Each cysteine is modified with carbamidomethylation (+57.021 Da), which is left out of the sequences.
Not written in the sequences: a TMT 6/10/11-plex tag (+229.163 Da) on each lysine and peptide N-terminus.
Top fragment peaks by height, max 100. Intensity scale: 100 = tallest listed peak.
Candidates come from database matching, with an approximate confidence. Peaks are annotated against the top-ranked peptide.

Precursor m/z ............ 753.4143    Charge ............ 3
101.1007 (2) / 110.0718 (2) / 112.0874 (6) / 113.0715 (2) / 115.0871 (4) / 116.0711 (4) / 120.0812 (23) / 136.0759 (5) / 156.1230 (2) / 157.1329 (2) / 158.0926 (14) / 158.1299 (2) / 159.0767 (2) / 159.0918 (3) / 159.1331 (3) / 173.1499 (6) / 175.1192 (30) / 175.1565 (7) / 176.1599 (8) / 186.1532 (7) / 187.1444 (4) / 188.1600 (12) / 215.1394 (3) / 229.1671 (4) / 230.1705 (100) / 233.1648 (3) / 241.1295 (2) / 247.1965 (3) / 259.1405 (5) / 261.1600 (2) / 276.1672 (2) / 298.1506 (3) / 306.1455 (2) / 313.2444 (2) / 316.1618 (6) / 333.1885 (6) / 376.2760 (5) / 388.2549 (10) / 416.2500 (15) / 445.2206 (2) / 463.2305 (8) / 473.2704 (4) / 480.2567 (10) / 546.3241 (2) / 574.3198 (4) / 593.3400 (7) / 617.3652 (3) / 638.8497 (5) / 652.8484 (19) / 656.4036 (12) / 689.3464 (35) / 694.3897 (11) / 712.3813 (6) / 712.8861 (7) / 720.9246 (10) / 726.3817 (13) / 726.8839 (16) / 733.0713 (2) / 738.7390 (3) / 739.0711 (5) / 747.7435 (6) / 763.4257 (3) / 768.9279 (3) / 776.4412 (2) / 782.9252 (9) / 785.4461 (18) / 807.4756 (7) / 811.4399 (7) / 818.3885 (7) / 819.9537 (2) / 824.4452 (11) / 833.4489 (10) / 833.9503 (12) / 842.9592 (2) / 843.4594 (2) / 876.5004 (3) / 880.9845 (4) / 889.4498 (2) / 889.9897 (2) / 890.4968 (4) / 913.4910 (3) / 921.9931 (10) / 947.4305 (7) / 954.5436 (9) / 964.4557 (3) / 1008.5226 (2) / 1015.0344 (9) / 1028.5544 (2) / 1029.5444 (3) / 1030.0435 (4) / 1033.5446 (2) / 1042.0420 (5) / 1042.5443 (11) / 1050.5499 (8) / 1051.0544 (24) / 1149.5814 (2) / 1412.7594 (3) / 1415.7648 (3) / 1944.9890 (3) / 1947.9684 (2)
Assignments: 175.1192 is y1, 276.1672 is y2, 333.1885 is y3, 480.2567 is y4, 593.3400 is y5, 694.3897 is y6, 807.4756 is y7, 954.5436 is y8, 656.4036 is y9^2, 720.9246 is y10^2, 785.4461 is y11^2, 842.9592 is y12^2, 921.9931 is y14^2, 416.2500 is b1, 473.2704 is b2, 574.3198 is b3, 689.3464 is b4, 818.3885 is b5, 947.4305 is b6, 652.8484 is b7^2, 726.3817 is b8^2, 782.9252 is b9^2, 833.4489 is b10^2, 889.9897 is b11^2, 158.0926 is y1-NH3, 259.1405 is y2-NH3, 316.1618 is y3-NH3, 463.2305 is y4-NH3, 776.4412 is y11-H2O^2, 833.9503 is y12-H2O^2, 824.4452 is b10-H2O^2, 880.9845 is b11-H2O^2, 388.2549 is a1, 546.3241 is a3, 747.7435 is precursor-NH3^3, 159.0767 is internal GT, 187.1444 is internal IT-CO, 215.1394 is internal IT, 233.1648 is internal FI-CO, 261.1600 is internal FI, 306.1455 is internal FGT, 112.0874 is Imm-R-NH3, 120.0812 is Imm-F, 159.0918 is Imm-W, 230.1705 is tag ion, 726.8839 is b8^2 13C, 843.4594 is y12^2 13C, 890.4968 is b11^2 13C
Rank 1: WGTDEEKFITIFGTR
Posterior probability: 99%
Next best: none
Modifications: only the fixed ones | Calculated mass: 2257.2149 Da | Error: +2.7 ppm | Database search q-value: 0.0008 | Species: Mus musculus | Stretches of unproven order: none

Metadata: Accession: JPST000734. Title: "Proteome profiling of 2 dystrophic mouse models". Taxon: Mus musculus. Conditions of this sample: strain: C57BL/6 background; material: tibialis anterior muscle; health: mixed: healthy and Duchenne muscular dystrophy models; time: 16 weeks of age; multiplexed genotypes: wild type, mdx, mdx52 (3 mice each); fraction: IEF fraction 64. Proteins were digested with trypsin. Precursors were fragmented using HCD; instrument: Q Exactive.